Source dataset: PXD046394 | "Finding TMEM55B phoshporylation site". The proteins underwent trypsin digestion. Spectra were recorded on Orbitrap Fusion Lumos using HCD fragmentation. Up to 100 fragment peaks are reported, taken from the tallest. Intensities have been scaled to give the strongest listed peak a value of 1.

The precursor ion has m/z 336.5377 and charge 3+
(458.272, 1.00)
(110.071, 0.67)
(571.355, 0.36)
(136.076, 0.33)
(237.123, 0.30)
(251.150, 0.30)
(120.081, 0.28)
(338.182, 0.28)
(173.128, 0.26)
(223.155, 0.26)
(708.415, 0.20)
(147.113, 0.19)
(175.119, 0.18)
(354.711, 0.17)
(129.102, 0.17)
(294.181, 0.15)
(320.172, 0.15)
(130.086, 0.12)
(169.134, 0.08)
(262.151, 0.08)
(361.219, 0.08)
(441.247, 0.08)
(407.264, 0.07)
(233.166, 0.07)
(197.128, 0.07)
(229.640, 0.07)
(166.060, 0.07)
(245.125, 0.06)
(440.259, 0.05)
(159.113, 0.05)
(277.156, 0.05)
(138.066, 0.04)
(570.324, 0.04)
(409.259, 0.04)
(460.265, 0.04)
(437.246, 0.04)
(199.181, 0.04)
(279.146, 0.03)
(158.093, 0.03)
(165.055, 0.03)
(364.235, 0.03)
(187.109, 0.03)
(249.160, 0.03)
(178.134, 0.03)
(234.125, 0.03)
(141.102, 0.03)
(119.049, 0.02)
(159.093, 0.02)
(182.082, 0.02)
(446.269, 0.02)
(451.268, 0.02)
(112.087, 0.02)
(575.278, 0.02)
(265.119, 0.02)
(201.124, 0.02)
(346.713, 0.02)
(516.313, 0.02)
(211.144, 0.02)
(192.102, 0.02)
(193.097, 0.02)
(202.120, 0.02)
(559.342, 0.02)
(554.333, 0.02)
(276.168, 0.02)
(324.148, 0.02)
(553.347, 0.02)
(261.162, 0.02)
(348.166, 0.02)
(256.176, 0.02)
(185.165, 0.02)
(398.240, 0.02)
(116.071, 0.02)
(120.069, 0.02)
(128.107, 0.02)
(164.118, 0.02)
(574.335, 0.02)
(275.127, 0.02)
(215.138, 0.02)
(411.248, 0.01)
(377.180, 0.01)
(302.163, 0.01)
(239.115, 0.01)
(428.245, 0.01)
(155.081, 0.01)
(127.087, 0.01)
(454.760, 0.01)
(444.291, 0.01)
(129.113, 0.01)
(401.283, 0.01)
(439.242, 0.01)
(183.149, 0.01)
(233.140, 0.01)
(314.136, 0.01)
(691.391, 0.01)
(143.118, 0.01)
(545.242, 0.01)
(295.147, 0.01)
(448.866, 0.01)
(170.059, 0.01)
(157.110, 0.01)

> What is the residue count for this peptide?
9 residues long.

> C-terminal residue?
R, that is, arginine.

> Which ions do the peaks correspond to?
y1 +R 175.119, y2 +S 262.151, y3 +V 361.219, y4 +P 458.272, y4^2 229.640, y5 +L 571.355, y6 +H 708.415, y6^2 354.711, b2 +VS 187.109, b4 +IH 437.246, y1-18 157.110, y1-17 158.093, y2-17 245.125, y4-18 440.259, y4-17 441.247, y5-18 553.347, y5-17 554.333, y6-17 691.391, a2 159.113, a4 409.259, internal-PV-28 169.134, internal-SI-28 173.128, internal-LP-28 183.149, internal-PV 197.128, internal-SI 201.124, internal-LP 211.144, internal-IH-28 223.155, internal-IH 251.150, internal-SIH-18 320.172, internal-SIH 338.182, internal-IHL 364.235, internal-SIHL 451.268, Imm-H 110.071, Imm-R-17 112.087, Imm-R 129.113

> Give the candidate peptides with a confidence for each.
VSIHLPVSR - 99%